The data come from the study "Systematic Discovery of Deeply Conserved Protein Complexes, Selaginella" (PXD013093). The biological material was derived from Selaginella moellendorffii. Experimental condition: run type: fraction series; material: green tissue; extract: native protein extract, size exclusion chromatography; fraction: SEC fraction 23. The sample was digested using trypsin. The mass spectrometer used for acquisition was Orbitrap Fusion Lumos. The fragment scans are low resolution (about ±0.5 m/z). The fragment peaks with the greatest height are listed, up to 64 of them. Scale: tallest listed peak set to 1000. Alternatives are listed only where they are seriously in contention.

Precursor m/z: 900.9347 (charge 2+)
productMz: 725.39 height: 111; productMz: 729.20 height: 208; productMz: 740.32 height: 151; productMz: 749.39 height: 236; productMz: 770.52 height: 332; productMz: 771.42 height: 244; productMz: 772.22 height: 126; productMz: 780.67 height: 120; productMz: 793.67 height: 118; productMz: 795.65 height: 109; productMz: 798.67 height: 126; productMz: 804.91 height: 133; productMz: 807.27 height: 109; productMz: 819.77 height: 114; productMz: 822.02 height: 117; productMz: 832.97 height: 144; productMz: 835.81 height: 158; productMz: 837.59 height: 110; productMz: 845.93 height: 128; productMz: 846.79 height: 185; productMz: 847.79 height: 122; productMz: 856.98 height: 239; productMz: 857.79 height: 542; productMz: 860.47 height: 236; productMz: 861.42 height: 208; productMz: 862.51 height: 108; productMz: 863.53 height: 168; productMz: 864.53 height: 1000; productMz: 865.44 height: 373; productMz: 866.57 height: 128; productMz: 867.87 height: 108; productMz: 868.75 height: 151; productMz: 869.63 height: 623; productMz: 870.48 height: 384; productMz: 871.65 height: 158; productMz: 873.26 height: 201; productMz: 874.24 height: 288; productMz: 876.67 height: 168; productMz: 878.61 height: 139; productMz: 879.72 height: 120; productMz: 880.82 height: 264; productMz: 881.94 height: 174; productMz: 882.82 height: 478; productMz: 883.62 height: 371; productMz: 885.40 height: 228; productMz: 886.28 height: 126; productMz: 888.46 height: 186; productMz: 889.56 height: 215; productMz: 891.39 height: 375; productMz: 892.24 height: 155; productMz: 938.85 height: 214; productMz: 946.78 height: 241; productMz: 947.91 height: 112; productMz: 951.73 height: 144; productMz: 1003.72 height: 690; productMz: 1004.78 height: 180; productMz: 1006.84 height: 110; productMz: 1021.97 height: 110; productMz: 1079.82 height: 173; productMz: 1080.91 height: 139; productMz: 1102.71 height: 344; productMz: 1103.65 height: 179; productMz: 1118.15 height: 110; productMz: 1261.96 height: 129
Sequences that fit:
1. TSYFSIVGPQSDNVMR: very likely, 90%
Elemental formula: C78H121N21O26S; Precursor error: +2.0 ppm; Share of listed intensity explained: 15%; Backbone bonds with an ion: 3 of 15; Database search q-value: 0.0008
Fragment ions: 780.67 = b7-H2O, 798.67 = b7, 837.59 = b8-H2O, 946.78 = y8, 947.91 = y8+i, 1003.72 = y9, 1004.78 = y9+i, 1102.71 = y10, 1103.65 = y10+i